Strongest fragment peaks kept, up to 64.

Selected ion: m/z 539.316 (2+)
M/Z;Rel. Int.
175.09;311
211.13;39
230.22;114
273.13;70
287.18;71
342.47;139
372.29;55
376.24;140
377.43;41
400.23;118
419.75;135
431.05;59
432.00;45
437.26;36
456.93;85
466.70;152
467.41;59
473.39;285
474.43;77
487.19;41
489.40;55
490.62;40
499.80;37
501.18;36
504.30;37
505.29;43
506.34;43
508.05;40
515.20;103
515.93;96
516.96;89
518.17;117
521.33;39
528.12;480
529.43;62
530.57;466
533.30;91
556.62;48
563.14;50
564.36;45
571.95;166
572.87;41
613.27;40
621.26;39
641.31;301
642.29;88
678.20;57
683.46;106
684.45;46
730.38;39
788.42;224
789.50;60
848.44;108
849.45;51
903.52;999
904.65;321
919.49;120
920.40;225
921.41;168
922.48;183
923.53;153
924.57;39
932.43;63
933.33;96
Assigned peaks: 175.09 = y1; 437.26 = y3; 287.18 = b1; 400.23 = b2; 528.12 = b3; 641.31 = b4; 788.42 = b5; 903.52 = b6; 273.13 = y2-NH3; 533.30 = y4-NH3; 372.29 = a2; 530.57 = parent-H2O^2; 642.29 = b4+i; 789.50 = b5+i; 904.65 = b6+i
Candidates, best first:
- [+229.1629]-GIQLFDR (0.90)
Modified residues: a TMT 6/10/11-plex tag on the N-terminus; Monoisotopic mass: 1076.6181 Da; Cleavages seen: 6 of 6; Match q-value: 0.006; Observed mass: 1076.617 Da; Residues the ladder does not order: none

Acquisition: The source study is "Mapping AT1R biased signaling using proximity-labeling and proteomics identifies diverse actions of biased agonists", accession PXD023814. The analysed material came from Homo sapiens. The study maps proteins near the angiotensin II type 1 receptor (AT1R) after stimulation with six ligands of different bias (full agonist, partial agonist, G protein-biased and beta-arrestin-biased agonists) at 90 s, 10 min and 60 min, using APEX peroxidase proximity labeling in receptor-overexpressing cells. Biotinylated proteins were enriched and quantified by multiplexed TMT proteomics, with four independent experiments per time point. The sample: material: cells (streptavidin-enriched proximity-labeled proteins); genotype: doxycycline-inducible AT1R-APEX overexpression; extract: biotin-streptavidin enrichment; method: TMT multiplexed labeling, Orbitrap. Peptides were produced with trypsin as the protease. Fragmentation type: CID. MS2 resolution: low (0.5 m/z tolerance).